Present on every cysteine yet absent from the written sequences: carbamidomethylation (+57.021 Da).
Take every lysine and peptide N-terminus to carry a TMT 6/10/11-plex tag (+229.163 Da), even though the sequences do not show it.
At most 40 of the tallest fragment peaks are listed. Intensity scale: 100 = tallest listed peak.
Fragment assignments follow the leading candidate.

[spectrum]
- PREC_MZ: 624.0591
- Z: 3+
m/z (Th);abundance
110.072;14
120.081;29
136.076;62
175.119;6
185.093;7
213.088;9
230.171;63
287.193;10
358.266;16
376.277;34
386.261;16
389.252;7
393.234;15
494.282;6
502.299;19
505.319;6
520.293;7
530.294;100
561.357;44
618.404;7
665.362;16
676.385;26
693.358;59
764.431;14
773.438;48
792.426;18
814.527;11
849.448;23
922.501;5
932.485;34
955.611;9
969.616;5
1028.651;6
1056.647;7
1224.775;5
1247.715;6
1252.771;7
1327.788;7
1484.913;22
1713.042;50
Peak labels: 230.171 (whole tag) | 376.277 (y1) | 1484.913 (y9) | 386.261 (b2) | 358.266 (a2) | 814.527 (y5) | 287.193 (b1) | 618.404 (y3) | 1252.771 (b8) | 1056.647 (b6) | 1028.651 (a6) | 505.319 (y2) | 969.616 (b5) | 1224.775 (a8)
Rank 1: GVPEKSPVLEK [99%]
Modified residues: only the fixed ones
Precursor mass error: +0.6 ppm
Matched intensity: 25%
Bond coverage: 7 of 10
Source protein: Ladinin-1 (LAD1, O00515)
Position in protein: 172-182
Species: Homo sapiens
Neutral mass: 1869.155 Da
Residues whose order the peaks leave open: P3-K5, P7-V8

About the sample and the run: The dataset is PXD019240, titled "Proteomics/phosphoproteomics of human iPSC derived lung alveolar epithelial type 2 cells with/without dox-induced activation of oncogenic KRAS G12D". The sample was obtained from Homo sapiens. Sample details: strain: iPSC line with NKX2-1 GFP and SFTPC tdTomato reporters; material: iPSC-derived alveolar epithelial type 2 cells; genotype: doxycycline-inducible KRAS G12D in AAVS1; extract: whole proteome; tmt mix: doxycycline vs vehicle. Enzymatic digestion was performed using trypsin. Instrument for these spectra: Q Exactive HF-X. Note that fragments of known charge are reported as if singly charged.